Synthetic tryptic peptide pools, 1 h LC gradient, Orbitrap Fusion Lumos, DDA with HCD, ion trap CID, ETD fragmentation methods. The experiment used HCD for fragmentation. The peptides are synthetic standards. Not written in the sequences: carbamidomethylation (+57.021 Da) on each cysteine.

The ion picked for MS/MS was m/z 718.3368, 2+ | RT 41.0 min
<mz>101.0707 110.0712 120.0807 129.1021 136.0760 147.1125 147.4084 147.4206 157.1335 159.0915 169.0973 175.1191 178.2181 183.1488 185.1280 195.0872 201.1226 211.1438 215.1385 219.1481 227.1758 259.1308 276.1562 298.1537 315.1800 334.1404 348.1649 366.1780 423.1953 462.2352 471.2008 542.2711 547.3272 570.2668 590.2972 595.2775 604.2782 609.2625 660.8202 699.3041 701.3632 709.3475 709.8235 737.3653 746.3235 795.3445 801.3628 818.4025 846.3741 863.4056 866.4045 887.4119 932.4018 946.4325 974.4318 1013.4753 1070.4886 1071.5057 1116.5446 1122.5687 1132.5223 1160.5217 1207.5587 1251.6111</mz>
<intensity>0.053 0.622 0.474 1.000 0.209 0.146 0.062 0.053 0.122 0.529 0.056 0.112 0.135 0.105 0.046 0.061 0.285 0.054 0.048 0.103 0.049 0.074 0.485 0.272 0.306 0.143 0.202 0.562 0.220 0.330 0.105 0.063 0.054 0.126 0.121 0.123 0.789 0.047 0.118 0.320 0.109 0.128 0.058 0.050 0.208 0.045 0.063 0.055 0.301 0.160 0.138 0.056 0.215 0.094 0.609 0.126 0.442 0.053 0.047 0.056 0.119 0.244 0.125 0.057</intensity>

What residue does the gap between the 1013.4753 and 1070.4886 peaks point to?
The distance between the peaks is 57.0133, which fits the residue mass of glycine (G), 57.0215.

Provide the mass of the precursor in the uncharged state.
1434.659 Da, from (m/z − 1.00728) × 2.

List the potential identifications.
DIHGFEFQWKE
Match probability: 99%

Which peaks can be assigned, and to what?
immonium Q = 101.0707, immonium H = 110.0712, immonium F = 120.0807, immonium W = 159.0915, int HG = 195.0872, a2 = 201.1226, y2-17 = 259.1308, y2 = 276.1562, int WK = 315.1800, int GFE = 334.1404, b3-18 = 348.1649, b3 = 366.1780, b4 = 423.1953, y3 = 462.2352, int HGFE = 471.2008, a5 = 542.2711, b5 = 570.2668, y4 = 590.2972, y9-18^2 = 595.2775, y9^2 = 604.2782, y10^2 = 660.8202, b6 = 699.3041, parent-18^2 = 709.3475, parent-17^2 = 709.8235, y5 = 737.3653, b7 = 846.3741, y6 = 866.4045, a8 = 946.4325, b8 = 974.4318, y7 = 1013.4753, y8 = 1070.4886, y8 M+1 = 1071.5057, a9 = 1132.5223, b9 = 1160.5217, y9 = 1207.5587

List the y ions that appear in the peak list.
y2, y3, y4, y5, y6, y7, y8, y9 and y10.

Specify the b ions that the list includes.
b3, b4, b5, b6, b7, b8 and b9.